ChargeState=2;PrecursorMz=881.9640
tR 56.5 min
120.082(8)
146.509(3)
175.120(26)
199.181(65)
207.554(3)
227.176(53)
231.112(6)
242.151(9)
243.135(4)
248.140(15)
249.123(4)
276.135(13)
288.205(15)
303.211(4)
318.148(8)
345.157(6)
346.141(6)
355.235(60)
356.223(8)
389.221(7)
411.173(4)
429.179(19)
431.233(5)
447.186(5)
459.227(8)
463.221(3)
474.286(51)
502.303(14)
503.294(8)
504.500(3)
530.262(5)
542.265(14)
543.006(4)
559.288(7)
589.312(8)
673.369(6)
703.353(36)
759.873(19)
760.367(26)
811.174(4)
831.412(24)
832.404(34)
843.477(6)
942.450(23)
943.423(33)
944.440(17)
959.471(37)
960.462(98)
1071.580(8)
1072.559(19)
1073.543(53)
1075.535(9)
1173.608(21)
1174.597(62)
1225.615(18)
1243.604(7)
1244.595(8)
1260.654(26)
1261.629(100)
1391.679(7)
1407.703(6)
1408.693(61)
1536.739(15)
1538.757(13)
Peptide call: LLQFSTIQQ(+0.98)NDWLR
Confidence in the match: 60%
Also possible: LLQFSTIQ(+0.98)QNDWLR 40%
Protein match: Transmembrane protein 267 (TMEM267, Q0VDI3)
Observed mass: 1761.913 Da
Explained peaks for the first candidate:
120.08 → immonium F
175.12 → y1
199.18 → a2
227.18 → b2
242.15 → int. LQ
248.14 → int. QF-CO
276.14 → int. QF
288.21 → y2
355.24 → b3
389.22 → int. LQF
474.29 → y3
502.30 → b4
589.31 → y4
703.35 → y5
759.87 → y12-H2O 2+
760.37 → y12-NH3 2+
832.40 → y6
942.45 → y7-H2O
943.42 → y7-NH3
960.46 → y7
1073.54 → y8
1243.60 → y10-H2O
1244.60 → y10-NH3
1261.63 → y10
1391.68 → y11-NH3
1408.69 → y11
1536.74 → y12

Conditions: Sample origin: Homo sapiens. Protease for the digest: trypsin. Fragmentation | HCD.